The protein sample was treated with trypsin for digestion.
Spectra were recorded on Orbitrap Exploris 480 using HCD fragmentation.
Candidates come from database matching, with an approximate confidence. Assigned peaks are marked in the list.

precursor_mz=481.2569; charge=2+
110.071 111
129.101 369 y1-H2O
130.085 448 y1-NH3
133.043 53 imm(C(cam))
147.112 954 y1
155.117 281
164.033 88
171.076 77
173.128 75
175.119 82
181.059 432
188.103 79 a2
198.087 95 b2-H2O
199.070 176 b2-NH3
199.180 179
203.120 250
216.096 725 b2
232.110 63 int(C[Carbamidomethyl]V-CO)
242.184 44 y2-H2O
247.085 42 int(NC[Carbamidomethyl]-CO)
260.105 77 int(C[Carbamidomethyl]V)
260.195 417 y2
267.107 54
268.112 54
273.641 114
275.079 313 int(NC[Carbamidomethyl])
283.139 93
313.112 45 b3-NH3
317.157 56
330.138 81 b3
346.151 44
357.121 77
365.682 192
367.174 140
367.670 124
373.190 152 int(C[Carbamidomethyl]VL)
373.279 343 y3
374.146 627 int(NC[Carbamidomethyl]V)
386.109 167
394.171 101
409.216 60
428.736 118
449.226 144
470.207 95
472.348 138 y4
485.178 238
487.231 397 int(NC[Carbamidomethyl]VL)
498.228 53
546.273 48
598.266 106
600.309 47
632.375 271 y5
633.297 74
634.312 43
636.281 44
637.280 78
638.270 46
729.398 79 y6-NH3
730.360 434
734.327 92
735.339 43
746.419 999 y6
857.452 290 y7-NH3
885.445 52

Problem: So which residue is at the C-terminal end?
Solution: That is lysine (K).

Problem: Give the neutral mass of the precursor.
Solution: M = (m/z − 1.00728) × 2 = 960.499 Da.

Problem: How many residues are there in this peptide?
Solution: Its length is 8 residues.

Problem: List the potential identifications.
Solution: SQNC[Carbamidomethyl]VLIK (firm)

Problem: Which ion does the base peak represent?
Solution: Ion y6 is the peak at m/z 746.419: the last 6 residues (NCVLIK), charge 1+.

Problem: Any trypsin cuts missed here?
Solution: No missed sites.

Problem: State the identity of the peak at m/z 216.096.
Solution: The peak at m/z 216.096 is b2: the first 2 residues (SQ), charge 1+.

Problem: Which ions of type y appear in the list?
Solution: y1, y2, y3, y4, y5 and y6.